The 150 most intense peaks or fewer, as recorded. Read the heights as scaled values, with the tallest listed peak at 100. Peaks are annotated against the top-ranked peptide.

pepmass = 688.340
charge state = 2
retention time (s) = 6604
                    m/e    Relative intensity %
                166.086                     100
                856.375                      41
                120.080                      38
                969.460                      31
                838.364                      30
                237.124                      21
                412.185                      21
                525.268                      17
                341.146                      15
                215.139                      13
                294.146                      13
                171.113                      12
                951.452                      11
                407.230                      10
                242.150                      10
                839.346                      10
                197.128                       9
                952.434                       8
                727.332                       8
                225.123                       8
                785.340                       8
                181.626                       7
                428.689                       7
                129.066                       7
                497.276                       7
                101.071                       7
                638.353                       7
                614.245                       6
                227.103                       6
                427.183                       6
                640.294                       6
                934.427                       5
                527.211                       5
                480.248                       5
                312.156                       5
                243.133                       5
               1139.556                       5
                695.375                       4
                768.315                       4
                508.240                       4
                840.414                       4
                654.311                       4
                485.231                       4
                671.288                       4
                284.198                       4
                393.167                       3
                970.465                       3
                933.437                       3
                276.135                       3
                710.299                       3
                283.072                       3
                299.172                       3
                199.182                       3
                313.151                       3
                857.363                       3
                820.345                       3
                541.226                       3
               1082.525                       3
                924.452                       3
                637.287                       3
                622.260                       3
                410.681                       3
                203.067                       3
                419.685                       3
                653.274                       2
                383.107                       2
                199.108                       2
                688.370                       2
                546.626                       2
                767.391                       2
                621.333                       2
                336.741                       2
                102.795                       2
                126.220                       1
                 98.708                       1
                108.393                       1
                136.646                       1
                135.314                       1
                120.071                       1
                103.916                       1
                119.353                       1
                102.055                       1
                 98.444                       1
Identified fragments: y1 +F 166.09; y2 +A 237.12; y3 +G 294.15; y4 +I 407.23; b2 +EL 243.13; b6 671.29; b7 +N 785.34; b8 +A 856.38; b9 +L 969.46; b10 +I 1082.53; b11 +G 1139.56; y3-H2O 276.14; b2-H2O 225.12; b3-H2O 312.16; b4-H2O 427.18; b6-H2O 653.27; b7-NH3 768.32; b8-H2O 838.36; b8-NH3 839.35; b9-H2O 951.45; b9-NH3 952.43; a1 102.06; a2 215.14; int. GA-CO 101.07; int. GA 129.07; int. IG 171.11; int. PE-CO 199.11; int. SD 203.07; int. PE 227.10; int. IGA 242.15; int. LIG 284.20; int. NAL 299.17; int. PEN 341.15; int. PENA 412.19; int. PENAL 525.27; int. PENALI 638.35; F immonium 120.08; b9 13C 970.47
Peptide call: ELSDPENALIGAF (very strong)
Modified residues: none
Chemical formula: C61H94N14O22
Calculated mass: 1374.6667 Da
Explained intensity: 76%
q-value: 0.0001
Termini: one end was not made by the enzyme
Stretches of unproven order: E1-L2, S3-E6

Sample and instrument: The sample was taken from Arabidopsis thaliana. Experimental condition: genotype: DCS1 overexpression (YFP tag); treatment: immunoprecipitation bait DCS1 (YFP tag). Protein digestion was performed with trypsin. Spectra from Orbitrap Fusion, fragmentation method HCD.